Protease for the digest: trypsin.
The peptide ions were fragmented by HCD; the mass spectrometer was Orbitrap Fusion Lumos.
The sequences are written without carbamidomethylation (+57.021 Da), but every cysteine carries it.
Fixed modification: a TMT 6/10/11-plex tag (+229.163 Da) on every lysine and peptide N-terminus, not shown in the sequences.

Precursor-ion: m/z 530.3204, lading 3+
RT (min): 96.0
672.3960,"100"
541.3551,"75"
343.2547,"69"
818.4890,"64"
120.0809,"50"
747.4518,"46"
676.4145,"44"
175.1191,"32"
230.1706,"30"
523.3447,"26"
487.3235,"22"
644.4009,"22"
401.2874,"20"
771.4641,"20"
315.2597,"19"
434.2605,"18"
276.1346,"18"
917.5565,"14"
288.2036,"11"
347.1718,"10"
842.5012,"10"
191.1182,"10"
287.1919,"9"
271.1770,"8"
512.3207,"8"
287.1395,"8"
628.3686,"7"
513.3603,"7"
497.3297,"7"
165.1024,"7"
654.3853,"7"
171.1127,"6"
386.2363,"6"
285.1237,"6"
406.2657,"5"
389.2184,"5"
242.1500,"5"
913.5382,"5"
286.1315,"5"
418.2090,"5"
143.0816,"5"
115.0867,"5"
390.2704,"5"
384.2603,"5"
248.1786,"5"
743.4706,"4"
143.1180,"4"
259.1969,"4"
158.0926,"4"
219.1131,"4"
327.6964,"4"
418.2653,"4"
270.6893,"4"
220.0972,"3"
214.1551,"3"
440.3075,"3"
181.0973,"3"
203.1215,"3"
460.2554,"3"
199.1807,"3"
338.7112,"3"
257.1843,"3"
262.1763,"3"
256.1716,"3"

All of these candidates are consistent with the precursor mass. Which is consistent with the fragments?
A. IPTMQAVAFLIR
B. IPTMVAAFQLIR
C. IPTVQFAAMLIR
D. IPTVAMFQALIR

B

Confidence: very strong, 99%
Annotation:
internal AA-CO 115.0867
imm(F) 120.0809
internal AA 143.0816
internal VA-CO 143.1180
y1-NH3 158.0926
internal VA 171.1127
y1 175.1191
internal AF-CO 191.1182
internal QL-CO 214.1551
internal AF 219.1131
tag ion 230.1706
internal QL 242.1500
y2-NH3 271.1770
internal FQ 276.1346
y2 288.2036
a1 315.2597
y5^2 338.7112
b1 343.2547
internal AFQ 347.1718
y3-NH3 384.2603
internal FQL 389.2184
y3 401.2874
internal AAFQ 418.2090
b2 440.3075
internal AFQL 460.2554
y4-NH3 512.3207
a3 513.3603
b3-H2O 523.3447
b3 541.3551
a4 644.4009
b4-H2O 654.3853
b4 672.3960
y5 676.4145
a5 743.4706
y6 747.4518
b5 771.4641
y7 818.4890
b6 842.5012
b7 913.5382
y8 917.5565